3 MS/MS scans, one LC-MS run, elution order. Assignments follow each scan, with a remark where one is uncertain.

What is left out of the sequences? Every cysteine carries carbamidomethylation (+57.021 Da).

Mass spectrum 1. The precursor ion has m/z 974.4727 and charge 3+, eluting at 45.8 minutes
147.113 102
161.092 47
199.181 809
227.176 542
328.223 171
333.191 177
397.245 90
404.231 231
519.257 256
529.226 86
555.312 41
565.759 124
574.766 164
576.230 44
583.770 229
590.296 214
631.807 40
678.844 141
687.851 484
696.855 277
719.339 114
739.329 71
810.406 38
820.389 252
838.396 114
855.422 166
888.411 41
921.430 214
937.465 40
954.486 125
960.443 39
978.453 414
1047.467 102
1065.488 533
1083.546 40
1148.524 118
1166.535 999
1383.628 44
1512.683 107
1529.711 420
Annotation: no ion series assigned
Candidate: no peptide assigned
Neutral mass: 2920.396 Da

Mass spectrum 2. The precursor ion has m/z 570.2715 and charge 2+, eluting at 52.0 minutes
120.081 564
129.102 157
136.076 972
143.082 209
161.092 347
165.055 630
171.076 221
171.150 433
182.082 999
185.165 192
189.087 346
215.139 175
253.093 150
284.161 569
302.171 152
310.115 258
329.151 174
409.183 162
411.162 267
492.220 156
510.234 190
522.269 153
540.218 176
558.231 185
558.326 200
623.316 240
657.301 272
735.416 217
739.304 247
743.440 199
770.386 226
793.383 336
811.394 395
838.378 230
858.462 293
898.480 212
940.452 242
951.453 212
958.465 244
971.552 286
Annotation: no ion series assigned
Candidate: no confident match
Neutral mass: 1138.528 Da

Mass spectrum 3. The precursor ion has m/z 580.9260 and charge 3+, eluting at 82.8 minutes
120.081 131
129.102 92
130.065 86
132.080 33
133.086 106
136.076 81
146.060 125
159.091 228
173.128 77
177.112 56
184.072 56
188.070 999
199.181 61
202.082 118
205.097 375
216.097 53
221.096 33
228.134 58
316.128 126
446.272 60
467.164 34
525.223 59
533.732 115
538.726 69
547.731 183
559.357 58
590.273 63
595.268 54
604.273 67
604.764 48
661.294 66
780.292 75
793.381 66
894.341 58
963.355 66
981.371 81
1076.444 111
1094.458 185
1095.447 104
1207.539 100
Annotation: no ion series assigned
Candidate: no confident match
Neutral mass: 1739.756 Da

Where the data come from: The material is from Mus musculus. Protein cleavage by trypsin. Spectra were recorded on Q Exactive using HCD fragmentation.